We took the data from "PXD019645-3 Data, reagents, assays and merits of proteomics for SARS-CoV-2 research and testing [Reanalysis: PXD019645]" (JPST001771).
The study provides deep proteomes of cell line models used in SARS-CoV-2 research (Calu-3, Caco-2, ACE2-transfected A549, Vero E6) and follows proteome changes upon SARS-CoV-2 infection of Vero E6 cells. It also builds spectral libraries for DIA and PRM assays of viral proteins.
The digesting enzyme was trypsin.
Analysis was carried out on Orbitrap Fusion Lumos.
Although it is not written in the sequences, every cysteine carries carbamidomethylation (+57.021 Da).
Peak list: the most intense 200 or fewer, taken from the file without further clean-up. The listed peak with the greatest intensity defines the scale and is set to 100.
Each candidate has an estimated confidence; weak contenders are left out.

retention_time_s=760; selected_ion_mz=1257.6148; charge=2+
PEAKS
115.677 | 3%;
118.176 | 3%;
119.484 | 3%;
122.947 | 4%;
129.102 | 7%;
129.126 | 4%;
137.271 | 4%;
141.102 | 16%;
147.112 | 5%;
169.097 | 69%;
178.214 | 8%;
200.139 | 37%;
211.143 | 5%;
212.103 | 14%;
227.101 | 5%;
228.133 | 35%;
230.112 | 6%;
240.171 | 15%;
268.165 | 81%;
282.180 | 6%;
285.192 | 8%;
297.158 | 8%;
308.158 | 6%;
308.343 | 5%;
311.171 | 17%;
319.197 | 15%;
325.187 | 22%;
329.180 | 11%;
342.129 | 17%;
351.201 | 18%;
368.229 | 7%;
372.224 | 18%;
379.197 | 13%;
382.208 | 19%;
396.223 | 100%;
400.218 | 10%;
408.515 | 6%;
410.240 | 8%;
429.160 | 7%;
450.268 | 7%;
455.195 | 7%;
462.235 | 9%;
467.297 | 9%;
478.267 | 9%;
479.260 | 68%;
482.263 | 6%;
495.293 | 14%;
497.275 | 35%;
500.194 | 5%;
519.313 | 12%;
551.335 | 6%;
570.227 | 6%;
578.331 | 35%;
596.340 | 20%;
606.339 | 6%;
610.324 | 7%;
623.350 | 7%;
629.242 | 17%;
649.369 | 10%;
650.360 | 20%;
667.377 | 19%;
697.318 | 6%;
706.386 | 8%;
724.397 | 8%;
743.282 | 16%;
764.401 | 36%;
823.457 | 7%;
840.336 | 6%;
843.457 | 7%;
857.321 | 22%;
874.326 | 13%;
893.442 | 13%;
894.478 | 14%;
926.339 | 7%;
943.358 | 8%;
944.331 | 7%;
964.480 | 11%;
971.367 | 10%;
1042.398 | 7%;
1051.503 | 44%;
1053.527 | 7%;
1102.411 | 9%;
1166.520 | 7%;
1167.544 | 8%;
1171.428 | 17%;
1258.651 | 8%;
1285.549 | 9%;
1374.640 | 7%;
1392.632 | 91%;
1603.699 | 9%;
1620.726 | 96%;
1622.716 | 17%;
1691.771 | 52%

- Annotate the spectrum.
  129.102 y1-H2O, 141.102 int(PA-CO), 147.112 y1, 169.097 int(PA), 200.139 a2, 211.143 int(LP), 212.103 int(QT-H2O), 227.101 int(PE), 228.133 b2, 230.112 int(QT), 268.165 int(PAV), 282.180 int(LPA), 308.158 b3-NH3, 311.171 int(VQT-H2O), 319.197 y3, 325.187 b3, 329.180 int(VQT), 342.129 int(PED), 368.229 a4, 379.197 b4-NH3, 396.223 b4, 400.218 int(AVQT), 429.160 int(PEDS), 455.195 int(PMPE), 467.297 a5, 478.267 b5-NH3, 495.293 b5, 497.275 int(PAVQT), 519.313 y5, 596.340 int(PAVQTV), 623.350 b6, 629.242 int(PEDSAE), 650.360 y6, 706.386 b7-H2O, 724.397 b7, 764.401 y7, 823.457 b8, 893.442 y8, 964.480 y9, 1051.503 y10, 1166.520 y11, 1374.640 y13-H2O, 1392.632 y13, 1603.699 y15-NH3, 1620.726 y15, 1691.771 y16

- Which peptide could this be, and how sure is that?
  1) NLPAVQTVAPMPEDSAENMSITAK (0.99)

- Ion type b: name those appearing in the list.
  b2, b3, b4, b5, b6, b7 and b8.

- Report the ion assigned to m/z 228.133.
  The peak at m/z 228.133 belongs to b2, i.e. the first 2 residues (NL), charge 1+.